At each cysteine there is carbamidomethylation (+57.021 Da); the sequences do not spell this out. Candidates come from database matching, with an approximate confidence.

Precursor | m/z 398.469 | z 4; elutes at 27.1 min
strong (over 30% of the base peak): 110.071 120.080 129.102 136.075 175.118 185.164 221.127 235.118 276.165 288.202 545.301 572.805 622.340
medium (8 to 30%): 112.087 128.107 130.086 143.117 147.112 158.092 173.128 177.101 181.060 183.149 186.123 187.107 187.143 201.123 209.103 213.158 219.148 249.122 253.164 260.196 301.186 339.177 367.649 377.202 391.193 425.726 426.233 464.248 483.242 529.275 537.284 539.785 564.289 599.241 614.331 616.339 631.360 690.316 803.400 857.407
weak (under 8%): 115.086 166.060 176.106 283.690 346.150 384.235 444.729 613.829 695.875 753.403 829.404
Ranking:
1) VTFVAGKGEREELR, 0.99
Monoisotopic mass: 1589.8526 Da | Bond coverage: 7 of 13 | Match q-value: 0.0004 | From protein: Penicillin-binding protein activator LpoB (NITMOv2_3177, A0A0K2GF46) | Location: 110-123 | Measured neutral mass: 1589.847 Da | Order taken from the database: V1-T2, G6-K7, G8-E12
Fragment assignments: 175.12 is y1, 288.20 is y2, 444.73 is y7^2+, 537.28 is y9^2+, 572.81 is y10^2+, 622.34 is y11^2+, 695.88 is y12^2+, 464.25 is y12^3+, 201.12 is b2, 158.09 is y1-NH3, 564.29 is y10-NH3^2+, 613.83 is y11-NH3^2+, 173.13 is a2, 112.09 is imm R-NH3, 120.08 is imm F, 614.33 is y11-NH3^2+ iso1

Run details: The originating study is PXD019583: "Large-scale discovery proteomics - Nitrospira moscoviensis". Taxonomy: Nitrospira moscoviensis. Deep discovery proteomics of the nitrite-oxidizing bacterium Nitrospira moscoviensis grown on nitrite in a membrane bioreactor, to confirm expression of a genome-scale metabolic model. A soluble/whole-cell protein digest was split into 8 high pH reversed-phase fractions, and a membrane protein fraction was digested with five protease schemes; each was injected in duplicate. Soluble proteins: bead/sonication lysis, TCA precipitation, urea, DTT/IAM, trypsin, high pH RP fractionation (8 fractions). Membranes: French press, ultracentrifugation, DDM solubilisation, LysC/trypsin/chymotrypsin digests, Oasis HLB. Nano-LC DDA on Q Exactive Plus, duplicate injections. The sample: run type: fraction series; strain: M-1; genome: NZ_CP011801.1; material: cells; medium: NOB mineral salts medium with nitrite; setting: membrane bioreactor, steady state; extract: soluble protein fraction, high pH reversed-phase fractionated; fraction: high pH fraction 3. Digestion: trypsin.